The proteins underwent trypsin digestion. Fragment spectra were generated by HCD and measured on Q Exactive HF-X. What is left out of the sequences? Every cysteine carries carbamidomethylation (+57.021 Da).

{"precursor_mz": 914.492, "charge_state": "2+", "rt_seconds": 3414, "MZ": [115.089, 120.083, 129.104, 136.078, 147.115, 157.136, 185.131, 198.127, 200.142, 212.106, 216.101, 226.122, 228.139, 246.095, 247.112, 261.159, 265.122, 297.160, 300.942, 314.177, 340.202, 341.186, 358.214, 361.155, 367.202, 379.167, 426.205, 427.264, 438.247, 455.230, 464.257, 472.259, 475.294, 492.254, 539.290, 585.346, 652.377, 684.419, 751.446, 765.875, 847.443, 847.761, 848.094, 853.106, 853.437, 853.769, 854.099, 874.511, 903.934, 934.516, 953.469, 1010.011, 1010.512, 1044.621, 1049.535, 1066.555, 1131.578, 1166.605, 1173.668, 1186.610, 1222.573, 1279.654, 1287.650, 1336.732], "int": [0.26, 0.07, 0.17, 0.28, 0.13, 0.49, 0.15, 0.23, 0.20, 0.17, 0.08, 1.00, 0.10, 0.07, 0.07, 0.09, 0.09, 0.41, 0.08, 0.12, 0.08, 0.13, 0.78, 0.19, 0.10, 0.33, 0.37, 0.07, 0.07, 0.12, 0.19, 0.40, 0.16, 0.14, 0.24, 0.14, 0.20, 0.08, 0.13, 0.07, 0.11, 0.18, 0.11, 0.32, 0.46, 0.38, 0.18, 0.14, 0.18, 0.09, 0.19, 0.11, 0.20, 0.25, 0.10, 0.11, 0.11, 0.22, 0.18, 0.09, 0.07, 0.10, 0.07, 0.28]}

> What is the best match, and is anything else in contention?
* YTNIYEGINATITNIK	very strong, 99%

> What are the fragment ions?
129.104 y1-H2O, 136.078 imm. Y, 147.115 y1, 247.112 b2-H2O, 265.122 b2, 361.155 b3-H2O, 379.167 b3, 464.257 a4, 475.294 y4, 492.254 b4, 874.511 y8, 1044.621 y10, 1173.668 y11, 1336.732 y12

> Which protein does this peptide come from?
Penicillin-binding transpeptidase domain-containing protein (BTBSAS_150067, A0A1D2KUQ2, Brochothrix thermosphacta), residues 83 to 98.